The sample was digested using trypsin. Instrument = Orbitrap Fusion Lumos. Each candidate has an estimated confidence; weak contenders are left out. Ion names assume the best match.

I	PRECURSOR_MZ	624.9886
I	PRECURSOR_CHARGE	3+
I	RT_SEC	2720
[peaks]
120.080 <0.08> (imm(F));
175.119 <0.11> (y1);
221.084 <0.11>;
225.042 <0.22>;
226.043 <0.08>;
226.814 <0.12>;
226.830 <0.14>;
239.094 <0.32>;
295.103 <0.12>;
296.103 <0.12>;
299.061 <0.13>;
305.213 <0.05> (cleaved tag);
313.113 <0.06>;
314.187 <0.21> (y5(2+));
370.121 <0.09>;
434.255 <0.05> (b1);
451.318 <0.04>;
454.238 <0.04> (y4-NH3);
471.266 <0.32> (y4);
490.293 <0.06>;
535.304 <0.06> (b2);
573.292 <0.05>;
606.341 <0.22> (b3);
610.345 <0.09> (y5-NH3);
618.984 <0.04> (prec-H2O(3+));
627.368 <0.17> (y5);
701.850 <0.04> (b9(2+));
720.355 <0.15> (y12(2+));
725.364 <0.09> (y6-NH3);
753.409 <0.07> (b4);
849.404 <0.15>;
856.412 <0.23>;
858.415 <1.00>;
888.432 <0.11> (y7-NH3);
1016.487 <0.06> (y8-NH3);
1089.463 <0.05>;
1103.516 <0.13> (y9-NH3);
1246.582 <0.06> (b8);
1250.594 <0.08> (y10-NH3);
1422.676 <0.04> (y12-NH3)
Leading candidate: [TMTpro]-Q[Deamidated]TAFSQYDRPQAR (0.99)
Monoisotopic mass: 1871.9451 Da; Intensity explained: 42%; Cleavages seen: 7 of 12; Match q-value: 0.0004; Observed mass: 1871.944 Da; Stretches of unproven order: S5-D8, P10-A12